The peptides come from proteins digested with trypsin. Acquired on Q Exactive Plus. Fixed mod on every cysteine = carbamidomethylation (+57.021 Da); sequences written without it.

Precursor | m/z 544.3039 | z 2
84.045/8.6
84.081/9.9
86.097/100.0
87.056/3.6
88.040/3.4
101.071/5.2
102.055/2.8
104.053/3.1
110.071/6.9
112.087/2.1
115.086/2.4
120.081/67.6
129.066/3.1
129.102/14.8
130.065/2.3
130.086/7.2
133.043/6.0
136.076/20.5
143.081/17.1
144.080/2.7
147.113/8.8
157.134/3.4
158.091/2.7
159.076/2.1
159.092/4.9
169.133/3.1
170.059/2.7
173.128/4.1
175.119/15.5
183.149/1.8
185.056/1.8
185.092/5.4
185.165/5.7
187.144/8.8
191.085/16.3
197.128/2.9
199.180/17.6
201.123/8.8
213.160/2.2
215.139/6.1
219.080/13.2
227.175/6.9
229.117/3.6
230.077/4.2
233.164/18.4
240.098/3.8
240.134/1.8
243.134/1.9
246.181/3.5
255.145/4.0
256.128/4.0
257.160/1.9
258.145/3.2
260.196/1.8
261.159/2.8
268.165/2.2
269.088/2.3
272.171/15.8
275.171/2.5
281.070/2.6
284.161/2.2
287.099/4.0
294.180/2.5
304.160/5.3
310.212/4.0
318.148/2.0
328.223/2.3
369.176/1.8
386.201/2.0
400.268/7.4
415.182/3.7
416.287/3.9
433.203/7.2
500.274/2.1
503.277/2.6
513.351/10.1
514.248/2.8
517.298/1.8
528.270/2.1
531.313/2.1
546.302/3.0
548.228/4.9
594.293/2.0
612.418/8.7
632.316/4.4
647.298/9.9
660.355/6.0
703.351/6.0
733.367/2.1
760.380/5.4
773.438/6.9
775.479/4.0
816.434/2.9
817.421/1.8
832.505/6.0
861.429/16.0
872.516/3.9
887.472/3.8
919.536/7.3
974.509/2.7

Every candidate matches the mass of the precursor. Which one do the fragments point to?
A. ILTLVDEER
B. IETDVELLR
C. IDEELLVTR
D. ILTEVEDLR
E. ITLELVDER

Answer: A (ILTLVDEER). A count of matched b and y ions gives 10 for A, 3 for B, 3 for C, 6 for D and 6 for E.

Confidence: confident
Peak assignments: 86.097 L/I immonium, 199.180 a2+, 861.429 y7+, 175.119 y1+, 647.298 y5+, 84.045 E-H2O immonium, 433.203 y3+, 227.175 b2+, 760.380 y6+, 304.160 y2+, 548.228 y4+, 310.212 b3-H2O+, 88.040 D immonium, 102.055 E immonium, 158.091 y1-NH3+, 974.509 y8+, 328.223 b3+, 112.087 R-NH3 immonium